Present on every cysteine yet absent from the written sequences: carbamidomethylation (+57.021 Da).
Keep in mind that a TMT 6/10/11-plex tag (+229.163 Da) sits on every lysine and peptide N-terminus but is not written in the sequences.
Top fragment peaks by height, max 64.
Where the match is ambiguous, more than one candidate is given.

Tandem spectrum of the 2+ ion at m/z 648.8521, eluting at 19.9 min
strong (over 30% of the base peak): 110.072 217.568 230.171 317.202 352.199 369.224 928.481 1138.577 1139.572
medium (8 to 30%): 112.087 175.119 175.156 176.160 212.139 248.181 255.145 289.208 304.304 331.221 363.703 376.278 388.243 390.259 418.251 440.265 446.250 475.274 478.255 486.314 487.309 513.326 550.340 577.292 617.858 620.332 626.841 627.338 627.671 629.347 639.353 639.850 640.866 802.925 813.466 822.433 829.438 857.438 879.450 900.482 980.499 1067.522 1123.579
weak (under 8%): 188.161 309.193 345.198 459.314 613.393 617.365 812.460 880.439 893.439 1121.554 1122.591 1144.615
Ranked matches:
  STGPGPMAPPR: high, 99%
Modifications: only the fixed ones | Calculated mass: 1295.6859 Da | Backbone bonds with an ion: 7 of 10 | Precursor neutral mass: 1295.690 Da | Peptide ends: one end was not made by the enzyme | Order not shown by the fragments: P4-G5, P6-M7
Peak assignments: 112.087 -> imm R-NH3, 175.119 -> y1, 230.171 -> tag ion, 255.145 -> y2-NH3, 289.208 -> a1, 317.202 -> b1, 352.199 -> y3-NH3, 369.224 -> y3, 390.259 -> a2, 418.251 -> b2, 440.265 -> y4, 475.274 -> b3, 629.347 -> b5, 639.850 -> precursor-H2O²⁺, 822.433 -> y8, 857.438 -> b7, 879.450 -> y9, 900.482 -> a8, 928.481 -> b8, 980.499 -> y10, 1122.591 -> b10

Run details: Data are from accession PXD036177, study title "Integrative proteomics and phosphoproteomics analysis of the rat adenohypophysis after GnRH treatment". The sample derives from Rattus norvegicus. Sample details: material: adenohypophysis; multiplexed conditions: negative control and GnRH (gonadorelin) treated. Digestion protease: trypsin. Acquired on Q Exactive HF with HCD.